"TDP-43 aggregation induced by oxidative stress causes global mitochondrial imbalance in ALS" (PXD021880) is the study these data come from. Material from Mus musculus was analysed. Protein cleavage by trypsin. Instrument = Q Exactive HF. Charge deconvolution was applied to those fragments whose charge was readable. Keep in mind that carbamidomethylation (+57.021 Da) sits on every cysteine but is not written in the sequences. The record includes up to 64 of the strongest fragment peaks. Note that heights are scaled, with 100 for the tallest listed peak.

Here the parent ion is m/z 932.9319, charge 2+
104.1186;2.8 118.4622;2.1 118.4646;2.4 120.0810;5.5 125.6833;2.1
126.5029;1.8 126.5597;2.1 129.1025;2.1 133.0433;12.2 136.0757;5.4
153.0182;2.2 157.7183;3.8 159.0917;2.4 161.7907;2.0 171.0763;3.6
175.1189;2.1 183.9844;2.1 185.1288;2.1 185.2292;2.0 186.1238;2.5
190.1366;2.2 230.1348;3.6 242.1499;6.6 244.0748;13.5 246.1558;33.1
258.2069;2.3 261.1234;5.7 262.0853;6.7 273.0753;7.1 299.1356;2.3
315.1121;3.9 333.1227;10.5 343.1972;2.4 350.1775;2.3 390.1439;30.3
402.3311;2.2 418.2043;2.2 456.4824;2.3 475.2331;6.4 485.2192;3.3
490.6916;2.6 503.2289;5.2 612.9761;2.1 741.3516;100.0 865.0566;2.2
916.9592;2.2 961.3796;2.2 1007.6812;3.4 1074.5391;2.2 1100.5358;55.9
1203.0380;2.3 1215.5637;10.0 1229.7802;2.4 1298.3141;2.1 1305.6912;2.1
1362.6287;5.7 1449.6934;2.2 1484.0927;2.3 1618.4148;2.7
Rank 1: CTAGIFDPYVPPEGDAR - 0.99
Monoisotopic mass: 1863.8461 Da; Mass error: +1.7 ppm; Share of listed intensity explained: 77%; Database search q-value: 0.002; Taxon: Mus musculus; Precursor neutral mass: 1863.849 Da
Matched peaks:
- F immonium, 120.0810
- a1, 133.0433
- Y immonium, 136.0757
- y1, 175.1189
- internal AGI, 242.1499
- b2-H2O, 244.0748
- y2, 246.1558
- internal PY, 261.1234
- b2, 262.0853
- b3-H2O, 315.1121
- b3, 333.1227
- internal TAGI, 343.1972
- b4, 390.1439
- y4, 418.2043
- a5, 475.2331
- b5-H2O, 485.2192
- b5, 503.2289
- y7, 741.3516
- y10, 1100.5358
- y11, 1215.5637
- y12, 1362.6287